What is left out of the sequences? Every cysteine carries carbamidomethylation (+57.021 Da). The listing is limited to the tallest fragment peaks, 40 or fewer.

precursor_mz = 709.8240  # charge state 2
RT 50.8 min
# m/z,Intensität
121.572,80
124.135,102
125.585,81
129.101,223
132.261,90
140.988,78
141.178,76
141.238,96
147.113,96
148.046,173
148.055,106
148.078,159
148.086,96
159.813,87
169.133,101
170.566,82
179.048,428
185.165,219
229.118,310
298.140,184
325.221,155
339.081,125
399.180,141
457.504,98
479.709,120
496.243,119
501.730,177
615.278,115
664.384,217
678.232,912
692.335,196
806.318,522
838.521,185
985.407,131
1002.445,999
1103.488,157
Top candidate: IDSTPVKPAGGGCC (prob. 99%)
Modifications: only the fixed ones; Calculated monoisotopic mass: 1417.6330 Da; Precursor mass error: +0.3 ppm; Matched intensity: 60%; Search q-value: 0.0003
Interpreted peaks: 179.048 y1 | 339.081 y2 | 678.232 y7 | 806.318 y8 | 1002.445 y10 | 501.730 y10++ | 1103.488 y11 | 229.118 b2 | 985.407 y10-NH3 | 298.140 b3-H2O | 399.180 b4-H2O | 496.243 b5-H2O | 325.221 int. PVK

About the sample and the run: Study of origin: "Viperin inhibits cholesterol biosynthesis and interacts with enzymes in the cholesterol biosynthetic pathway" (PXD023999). Organism: Homo sapiens. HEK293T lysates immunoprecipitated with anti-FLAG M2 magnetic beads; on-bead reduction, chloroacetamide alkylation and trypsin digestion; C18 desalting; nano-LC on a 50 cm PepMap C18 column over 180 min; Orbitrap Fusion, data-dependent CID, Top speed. Sample details: strain: HEK293T; material: cells; genotype: 3x-FLAG-viperin overexpression; treatment: anti-FLAG pull-down; extract: anti-FLAG immunoprecipitation. Enzyme: trypsin. Acquisition: HCD on Orbitrap Fusion.